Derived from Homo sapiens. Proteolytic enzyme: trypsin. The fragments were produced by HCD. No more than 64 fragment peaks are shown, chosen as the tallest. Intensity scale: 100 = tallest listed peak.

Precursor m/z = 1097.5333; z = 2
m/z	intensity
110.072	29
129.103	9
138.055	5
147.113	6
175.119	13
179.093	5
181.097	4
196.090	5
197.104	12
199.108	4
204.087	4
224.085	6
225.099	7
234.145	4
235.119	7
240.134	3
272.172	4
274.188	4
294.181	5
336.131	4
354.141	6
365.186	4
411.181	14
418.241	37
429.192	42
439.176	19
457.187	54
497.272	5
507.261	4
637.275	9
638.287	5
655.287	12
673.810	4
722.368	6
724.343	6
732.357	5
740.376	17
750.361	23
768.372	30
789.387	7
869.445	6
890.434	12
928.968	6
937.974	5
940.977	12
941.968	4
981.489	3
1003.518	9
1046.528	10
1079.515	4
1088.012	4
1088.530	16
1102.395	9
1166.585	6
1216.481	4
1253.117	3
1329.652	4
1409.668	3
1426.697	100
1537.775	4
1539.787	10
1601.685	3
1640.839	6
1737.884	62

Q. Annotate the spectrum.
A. Imm-H 110.072, y1 175.119, internal PT-H2O 181.097, internal SH-CO 197.104, internal PT 199.108, internal SH 225.099, internal HP 235.119, y2 274.188, y4 418.241, a4 429.192, b4-H2O 439.176, b4 457.187, b6-H2O 637.275, b6 655.287, a7 740.376, b7-H2O 750.361, b7 768.372, y8 789.387, y16++ 869.445, y9 890.434, y17-H2O++ 928.968, y17++ 937.974, y18++ 981.489, y10 1003.518, prec-H2O++ 1088.530, y11 1166.585, y12 1329.652, y13-NH3 1409.668, y13 1426.697, y14 1539.787, y15 1640.839, y16 1737.884

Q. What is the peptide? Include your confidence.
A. MTSHPTLPYYLTGAQDGSVR (0.99)